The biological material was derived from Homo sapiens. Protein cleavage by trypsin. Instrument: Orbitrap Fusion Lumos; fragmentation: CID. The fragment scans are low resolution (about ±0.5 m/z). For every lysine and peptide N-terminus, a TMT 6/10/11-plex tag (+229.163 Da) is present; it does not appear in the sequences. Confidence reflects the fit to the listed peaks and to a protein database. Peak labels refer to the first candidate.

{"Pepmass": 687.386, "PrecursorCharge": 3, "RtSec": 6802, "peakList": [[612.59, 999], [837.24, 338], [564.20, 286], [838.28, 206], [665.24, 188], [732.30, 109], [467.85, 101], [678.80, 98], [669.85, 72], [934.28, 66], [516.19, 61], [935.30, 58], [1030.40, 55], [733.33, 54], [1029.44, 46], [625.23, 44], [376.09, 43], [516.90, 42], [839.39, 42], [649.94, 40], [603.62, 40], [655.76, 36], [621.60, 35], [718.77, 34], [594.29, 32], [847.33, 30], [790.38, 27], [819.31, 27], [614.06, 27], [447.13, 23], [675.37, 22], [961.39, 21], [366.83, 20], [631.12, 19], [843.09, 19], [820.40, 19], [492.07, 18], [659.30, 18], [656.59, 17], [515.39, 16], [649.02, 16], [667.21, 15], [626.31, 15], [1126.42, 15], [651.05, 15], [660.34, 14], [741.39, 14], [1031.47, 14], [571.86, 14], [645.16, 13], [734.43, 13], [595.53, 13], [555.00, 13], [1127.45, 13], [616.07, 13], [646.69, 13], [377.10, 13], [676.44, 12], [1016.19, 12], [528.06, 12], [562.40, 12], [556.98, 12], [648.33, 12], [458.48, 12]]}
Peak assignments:
| m/z | ion |
|---|---|
| 732.30 | y7 |
| 1029.44 | y10 |
| 564.20 | y11++ |
| 612.59 | y12++ |
| 669.85 | y13++ |
| 718.77 | y14++ |
| 625.23 | b3 |
| 837.24 | b5 |
| 934.28 | b6 |
| 467.85 | b6++ |
| 665.24 | b10++ |
| 655.76 | b10-H2O++ |
| 626.31 | b3 isotope |
| 733.33 | y7 isotope |
| 838.28 | b5 isotope |
Putative peptide: FTFPDPPPLSPPVLGLH
Confidence: almost certain, 99%
Alternatives: nothing close
Share of listed intensity explained: 69%
Cleavages seen: 6 of 16
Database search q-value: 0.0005